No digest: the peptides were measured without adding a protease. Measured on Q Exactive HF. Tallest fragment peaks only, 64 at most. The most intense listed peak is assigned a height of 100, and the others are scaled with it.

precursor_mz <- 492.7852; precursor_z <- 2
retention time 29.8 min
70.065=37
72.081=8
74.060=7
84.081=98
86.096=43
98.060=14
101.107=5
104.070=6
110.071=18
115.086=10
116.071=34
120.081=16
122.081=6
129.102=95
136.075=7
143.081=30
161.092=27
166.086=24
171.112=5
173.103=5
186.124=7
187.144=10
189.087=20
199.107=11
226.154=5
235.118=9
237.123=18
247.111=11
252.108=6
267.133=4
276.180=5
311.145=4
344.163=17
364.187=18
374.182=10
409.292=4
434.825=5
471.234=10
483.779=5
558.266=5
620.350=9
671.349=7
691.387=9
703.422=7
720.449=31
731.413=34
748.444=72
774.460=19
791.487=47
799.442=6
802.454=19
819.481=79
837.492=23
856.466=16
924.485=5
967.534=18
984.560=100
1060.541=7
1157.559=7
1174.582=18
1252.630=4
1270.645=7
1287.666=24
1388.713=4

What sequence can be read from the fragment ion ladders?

Neutral precursor mass: 983.556 Da, from m/z 492.7852 at charge 2+.

The y series is read from the C-terminus and starts from water plus a proton (19.018):
y1 166.086: +147.068 = F
y2 237.123: +71.037 = A
y3 374.182: +137.059 = H
y4 471.234: +97.052 = P
y5 558.266: +87.032 = S
y6 671.349: +113.083 = L/I
y7 799.442: +128.093 = K
y8 856.466: +57.024 = G
From the final y ion to the whole peptide (MH+): 128.10 = K

The b ladder begins at 1.007 (a proton) and is read from the N-terminus:
b2 186.124: +185.117 = possibly G + K (order not shown)
b(n) 748.444: +562.320 = a stretch of undetermined residues
b(n) 819.481: +71.037 = A
Spacing between the final b ion and MH+ minus water: 147.07 = F

The matched peptide reads KGKLSPHAF and has a calculated mass of 983.555 Da. The steps do not tell L from I, so the letters chosen there are not shown by the ladders.

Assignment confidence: 99%
Fragment ions: 166.086 y(1); 237.123 y(2); 374.182 y(3); 471.234 y(4); 558.266 y(5); 671.349 y(6); 799.442 y(7); 856.466 y(8); 186.124 b(2); 748.444 b(7); 819.481 b(8); 409.292 b(4)-18; 731.413 b(7)-17; 802.454 b(8)-17; 101.107 a(1); 720.449 a(7); 791.487 a(8); 483.779 prec-18^2; 984.560 prec; 70.065 imm. P; 84.081 imm. K-17; 86.096 imm. L/I; 110.071 imm. H; 120.081 imm. F